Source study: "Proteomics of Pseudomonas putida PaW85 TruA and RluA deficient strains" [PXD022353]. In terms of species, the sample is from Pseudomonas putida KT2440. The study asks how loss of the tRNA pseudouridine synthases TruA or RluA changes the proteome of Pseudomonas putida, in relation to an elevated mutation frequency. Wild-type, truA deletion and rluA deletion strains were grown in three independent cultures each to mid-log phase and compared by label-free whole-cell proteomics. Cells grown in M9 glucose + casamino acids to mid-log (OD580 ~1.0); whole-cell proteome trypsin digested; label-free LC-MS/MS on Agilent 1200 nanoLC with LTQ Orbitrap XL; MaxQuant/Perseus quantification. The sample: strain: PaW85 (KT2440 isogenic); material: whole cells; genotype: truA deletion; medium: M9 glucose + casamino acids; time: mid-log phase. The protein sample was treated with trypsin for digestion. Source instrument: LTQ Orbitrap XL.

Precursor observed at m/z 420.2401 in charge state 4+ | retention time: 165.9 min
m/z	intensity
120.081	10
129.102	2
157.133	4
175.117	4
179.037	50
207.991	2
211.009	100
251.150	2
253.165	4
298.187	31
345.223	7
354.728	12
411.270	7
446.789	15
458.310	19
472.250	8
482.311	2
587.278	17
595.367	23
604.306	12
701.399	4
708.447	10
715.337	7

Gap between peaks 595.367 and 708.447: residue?
The gap amounts to 113.080; the matching residue is leucine or isoleucine (L/I) at residue mass 113.084.

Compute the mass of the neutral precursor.
The neutral mass is 1676.931 Da, from (m/z − 1.00728) × 4.

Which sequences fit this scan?
LRSDDQAALLHLLGR - 0.99

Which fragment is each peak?
175.12: y1, 345.22: y3, 458.31: y4, 595.37: y5, 298.19: y5++, 708.45: y6, 354.73: y6++, 411.27: y7++, 446.79: y8++, 482.31: y9++, 472.25: b4, 587.28: b5, 715.34: b6, 253.17: b2-NH3, 251.15: int LH